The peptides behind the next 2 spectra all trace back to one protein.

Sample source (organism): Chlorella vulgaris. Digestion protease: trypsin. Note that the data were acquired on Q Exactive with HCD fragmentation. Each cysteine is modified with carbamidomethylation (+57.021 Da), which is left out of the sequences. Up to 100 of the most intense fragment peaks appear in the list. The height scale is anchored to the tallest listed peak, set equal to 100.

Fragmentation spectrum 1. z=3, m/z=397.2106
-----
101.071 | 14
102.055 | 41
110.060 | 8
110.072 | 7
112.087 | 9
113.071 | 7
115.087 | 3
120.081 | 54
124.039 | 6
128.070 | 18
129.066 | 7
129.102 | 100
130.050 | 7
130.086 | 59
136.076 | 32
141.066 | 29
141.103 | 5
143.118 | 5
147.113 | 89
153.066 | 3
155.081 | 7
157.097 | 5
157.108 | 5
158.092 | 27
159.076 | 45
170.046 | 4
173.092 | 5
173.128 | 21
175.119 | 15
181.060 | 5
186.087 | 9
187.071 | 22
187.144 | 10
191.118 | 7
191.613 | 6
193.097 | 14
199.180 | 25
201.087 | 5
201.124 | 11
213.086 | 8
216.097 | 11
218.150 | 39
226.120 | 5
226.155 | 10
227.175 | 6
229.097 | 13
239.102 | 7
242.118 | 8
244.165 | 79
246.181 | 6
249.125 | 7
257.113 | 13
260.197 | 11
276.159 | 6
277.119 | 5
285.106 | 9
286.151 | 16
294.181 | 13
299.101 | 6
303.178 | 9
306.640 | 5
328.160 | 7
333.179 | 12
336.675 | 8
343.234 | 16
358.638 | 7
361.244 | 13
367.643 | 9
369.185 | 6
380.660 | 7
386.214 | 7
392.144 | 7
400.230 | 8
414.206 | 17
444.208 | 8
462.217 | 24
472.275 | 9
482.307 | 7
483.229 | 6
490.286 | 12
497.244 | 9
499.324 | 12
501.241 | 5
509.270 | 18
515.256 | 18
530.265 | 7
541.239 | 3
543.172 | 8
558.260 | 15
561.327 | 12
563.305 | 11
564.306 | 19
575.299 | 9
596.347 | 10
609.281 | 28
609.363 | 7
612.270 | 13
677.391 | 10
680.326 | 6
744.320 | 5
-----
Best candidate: RKDDNAETLK
Confidence: confident, 99%
Ion assignments:
102.055: Imm-E
112.087: Imm-R-NH3
129.102: y1-H2O
130.086: y1-NH3
147.113: y1
191.613: b3-H2O++
249.125: b4-H2O++
260.197: y2
306.640: b5-NH3++
343.234: y3-H2O
361.244: y3
400.230: b3
444.208: y8-H2O++
472.275: y4-H2O
490.286: y4
497.244: b4-H2O
515.256: b4
561.327: y5
612.270: b5-NH3
Likely also present: REQSGEGVVPK (3+), giving y2 244.165, b2 286.151, b3 414.206, y5 499.324, b4 501.241, b5 558.260

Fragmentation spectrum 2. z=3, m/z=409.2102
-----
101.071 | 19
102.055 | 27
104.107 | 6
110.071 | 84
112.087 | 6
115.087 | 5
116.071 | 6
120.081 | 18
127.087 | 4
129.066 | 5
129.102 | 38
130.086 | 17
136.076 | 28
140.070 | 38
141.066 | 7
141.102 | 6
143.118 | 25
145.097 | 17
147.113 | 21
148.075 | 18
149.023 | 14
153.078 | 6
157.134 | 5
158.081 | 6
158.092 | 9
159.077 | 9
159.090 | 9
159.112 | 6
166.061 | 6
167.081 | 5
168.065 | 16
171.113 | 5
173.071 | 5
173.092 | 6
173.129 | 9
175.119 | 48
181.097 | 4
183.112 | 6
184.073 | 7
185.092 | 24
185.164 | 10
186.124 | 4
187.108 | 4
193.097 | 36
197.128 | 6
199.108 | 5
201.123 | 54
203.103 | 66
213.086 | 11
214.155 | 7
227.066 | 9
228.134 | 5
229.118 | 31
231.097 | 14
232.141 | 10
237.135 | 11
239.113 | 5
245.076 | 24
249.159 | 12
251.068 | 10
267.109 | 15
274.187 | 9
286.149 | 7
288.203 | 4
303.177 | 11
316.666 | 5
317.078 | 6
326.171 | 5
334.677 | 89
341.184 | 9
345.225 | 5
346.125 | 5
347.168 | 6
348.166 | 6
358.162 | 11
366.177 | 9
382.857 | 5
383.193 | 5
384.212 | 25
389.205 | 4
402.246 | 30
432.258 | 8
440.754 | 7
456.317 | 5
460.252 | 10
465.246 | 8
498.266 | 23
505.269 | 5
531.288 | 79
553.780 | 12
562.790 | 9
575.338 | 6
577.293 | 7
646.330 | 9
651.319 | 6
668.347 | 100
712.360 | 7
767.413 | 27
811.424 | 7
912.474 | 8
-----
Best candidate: TEDLVHEVQR
Confidence: confident, 99%
Ion assignments:
101.071: Imm-Q
102.055: Imm-E
110.071: Imm-H
112.087: Imm-R-NH3
158.092: y1-NH3
175.119: y1
201.123: internal DL-CO
203.103: a2
213.086: b2-H2O
227.066: internal ED-H2O
228.134: internal VQ
229.118: internal DL
231.097: b2
237.135: internal VH
239.113: internal HE-CO
245.076: internal ED
267.109: internal HE
286.149: y2-NH3
303.177: y2
334.677: y5++
346.125: b3
348.166: internal VHE-H2O
358.162: internal EDL
366.177: internal VHE
384.212: y6++
402.246: y3
440.754: y7++
465.246: internal DLVH
498.266: y8++
531.288: y4
553.780: y9-H2O++
562.790: y9++
651.319: y5-NH3
668.347: y5
767.413: y6

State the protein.
adenylate kinase (D9Q98_001886, A0A9D4TVD0).

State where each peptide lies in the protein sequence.
TEDLVHEVQR (8-17), RKDDNAETLK (186-195).

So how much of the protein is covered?
8% coverage, from 20 of 237 residues.